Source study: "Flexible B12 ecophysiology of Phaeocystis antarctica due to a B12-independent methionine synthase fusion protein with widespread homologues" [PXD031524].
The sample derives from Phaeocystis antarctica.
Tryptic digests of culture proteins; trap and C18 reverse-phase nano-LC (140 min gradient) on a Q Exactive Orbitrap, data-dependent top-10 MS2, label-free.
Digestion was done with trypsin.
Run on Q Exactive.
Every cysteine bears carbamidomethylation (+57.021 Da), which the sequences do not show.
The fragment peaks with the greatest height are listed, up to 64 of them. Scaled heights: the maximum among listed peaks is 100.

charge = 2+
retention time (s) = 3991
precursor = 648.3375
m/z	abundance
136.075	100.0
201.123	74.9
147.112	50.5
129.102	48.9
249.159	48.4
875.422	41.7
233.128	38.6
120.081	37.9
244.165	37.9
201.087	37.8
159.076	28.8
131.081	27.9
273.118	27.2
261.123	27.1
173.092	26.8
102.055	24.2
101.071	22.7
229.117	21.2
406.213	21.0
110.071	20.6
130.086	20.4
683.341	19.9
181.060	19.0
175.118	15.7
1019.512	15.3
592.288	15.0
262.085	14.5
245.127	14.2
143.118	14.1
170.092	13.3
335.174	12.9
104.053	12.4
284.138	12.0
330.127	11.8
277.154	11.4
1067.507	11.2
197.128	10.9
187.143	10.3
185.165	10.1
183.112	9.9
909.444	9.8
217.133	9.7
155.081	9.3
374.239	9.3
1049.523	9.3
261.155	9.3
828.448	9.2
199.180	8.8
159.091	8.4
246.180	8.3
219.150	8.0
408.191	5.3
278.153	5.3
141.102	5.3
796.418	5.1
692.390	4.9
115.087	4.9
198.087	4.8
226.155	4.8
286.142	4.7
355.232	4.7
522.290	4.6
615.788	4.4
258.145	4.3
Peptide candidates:
1. YLGSMEGAILGGK: 90%
Formula: C57H94N14O18S
Mass error: +1.0 ppm
Cleavages seen: 4 of 12
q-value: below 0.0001
Neutral mass: 1294.660 Da
Residues the ladder does not order: Y1-L2, G3-I9
Explained peaks: E immonium at 102.055, M immonium at 104.053, y1-H2O at 129.102, y1-NH3 at 130.086, Y immonium at 136.075, y1 at 147.112, a2 at 249.159, internal LGS at 258.145, y3 at 261.155, b2 at 277.154, internal GAIL at 355.232, y4 at 374.239, y11 at 1019.512
Another precursor seems to contribute: SANM(ox)PWWAGMK [z=2] - b2 at 159.076, b3 at 273.118, y2 at 278.153, y3 at 335.174, y4 at 406.213, y5 at 592.288, y7 at 875.422